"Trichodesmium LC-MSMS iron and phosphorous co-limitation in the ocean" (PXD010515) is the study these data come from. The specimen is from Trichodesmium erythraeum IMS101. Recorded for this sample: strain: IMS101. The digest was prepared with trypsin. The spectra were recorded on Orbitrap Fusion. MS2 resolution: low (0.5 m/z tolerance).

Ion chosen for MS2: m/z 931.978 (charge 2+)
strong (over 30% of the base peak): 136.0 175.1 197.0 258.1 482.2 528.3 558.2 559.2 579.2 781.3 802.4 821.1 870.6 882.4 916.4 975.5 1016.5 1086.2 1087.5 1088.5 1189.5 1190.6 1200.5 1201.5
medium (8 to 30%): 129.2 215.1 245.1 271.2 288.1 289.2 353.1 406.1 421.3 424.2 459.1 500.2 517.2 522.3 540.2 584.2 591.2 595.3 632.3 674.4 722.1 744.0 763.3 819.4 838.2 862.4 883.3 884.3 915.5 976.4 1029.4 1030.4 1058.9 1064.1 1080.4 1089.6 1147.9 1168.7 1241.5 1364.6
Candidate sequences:
1. ELQEYLGDIQDSAIIR (99%)
Chemical formula: C81H131N21O29
Theoretical neutral mass: 1861.9422 Da
Matched intensity: 37%
Cleavages seen: 9 of 15
Source protein: CHAD domain containing protein (Tery_4897, Q10VA3)
Protein positions: 265-280
Neutral mass: 1861.941 Da
Annotated peaks:
imm. Y: 136.0
y1: 175.1
a2: 215.1
y2-NH3: 271.2
y2: 288.1
b3-H2O: 353.1
b4-H2O: 482.2
b4: 500.2
y5: 559.2
y6: 674.4
y7: 802.4
y8: 915.5
y10: 1087.5
y10 isotope: 1088.5
b10: 1189.5
b10 isotope: 1190.6
y11: 1200.5
y11 isotope: 1201.5